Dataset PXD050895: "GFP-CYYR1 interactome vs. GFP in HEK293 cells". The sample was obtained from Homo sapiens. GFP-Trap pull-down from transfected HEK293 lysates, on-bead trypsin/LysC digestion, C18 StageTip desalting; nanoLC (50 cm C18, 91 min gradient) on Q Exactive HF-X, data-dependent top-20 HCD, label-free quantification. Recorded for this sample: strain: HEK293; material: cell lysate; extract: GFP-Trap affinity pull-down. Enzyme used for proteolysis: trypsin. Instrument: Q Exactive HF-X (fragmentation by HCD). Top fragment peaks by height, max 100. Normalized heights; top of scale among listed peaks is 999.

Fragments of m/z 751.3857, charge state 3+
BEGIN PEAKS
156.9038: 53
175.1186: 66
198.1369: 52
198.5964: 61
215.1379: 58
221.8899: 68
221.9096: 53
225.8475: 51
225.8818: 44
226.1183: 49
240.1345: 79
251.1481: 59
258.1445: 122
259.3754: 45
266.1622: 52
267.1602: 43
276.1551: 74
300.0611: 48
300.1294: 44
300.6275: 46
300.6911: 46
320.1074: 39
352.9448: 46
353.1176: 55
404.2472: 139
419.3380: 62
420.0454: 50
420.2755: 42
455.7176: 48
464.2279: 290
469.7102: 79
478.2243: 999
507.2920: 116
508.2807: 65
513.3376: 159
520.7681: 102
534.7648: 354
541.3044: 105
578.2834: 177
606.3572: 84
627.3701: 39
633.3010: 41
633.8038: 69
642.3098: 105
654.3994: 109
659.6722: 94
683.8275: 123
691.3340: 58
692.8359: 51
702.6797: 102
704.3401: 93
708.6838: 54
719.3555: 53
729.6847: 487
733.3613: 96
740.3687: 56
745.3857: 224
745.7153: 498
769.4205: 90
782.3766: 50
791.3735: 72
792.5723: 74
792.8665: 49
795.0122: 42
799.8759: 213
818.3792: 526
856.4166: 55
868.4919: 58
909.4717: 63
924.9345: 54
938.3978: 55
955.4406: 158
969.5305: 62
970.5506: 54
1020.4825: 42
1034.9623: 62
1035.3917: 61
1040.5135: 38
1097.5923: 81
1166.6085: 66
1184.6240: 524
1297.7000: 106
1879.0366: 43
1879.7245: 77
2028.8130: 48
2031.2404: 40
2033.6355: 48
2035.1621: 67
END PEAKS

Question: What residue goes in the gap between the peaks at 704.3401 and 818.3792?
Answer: The difference is 114.0391, which corresponds to asparagine (N), residue mass 114.0429.

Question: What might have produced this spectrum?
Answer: RMESSINHISQTVDIHKEK
Reliability: 0.99
Also possible: none

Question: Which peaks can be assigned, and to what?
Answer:
251.1481	int. HI
258.1445	y2-H2O
266.1622	int. HK
276.1551	y2
404.2472	y3
469.7102	b8-NH3++
478.2243	b8++
534.7648	b9++
541.3044	y4
578.2834	b10++
633.3010	b11-H2O++
633.8038	b11-NH3++
642.3098	b11++
654.3994	y5
683.8275	b12-H2O++
692.8359	b12++
704.3401	b6
733.3613	b13-H2O++
745.3857	p-H2O+++
745.7153	p-NH3+++
769.4205	y6
791.3735	b14-NH3++
799.8759	b14++
818.3792	b7
856.4166	b15++
868.4919	y7
909.4717	y16-H2O++
938.3978	b8-NH3
955.4406	b8
969.5305	y8
1097.5923	y9
1166.6085	y10-H2O
1184.6240	y10
1297.7000	y11

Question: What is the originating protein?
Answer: Abl interactor 1 (ABI1, Q8IZP0), residues 85 to 103 (shared; other genes: 1).

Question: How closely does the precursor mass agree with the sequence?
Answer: Against the calculated m/z of 751.3866, the error is -1.2 ppm.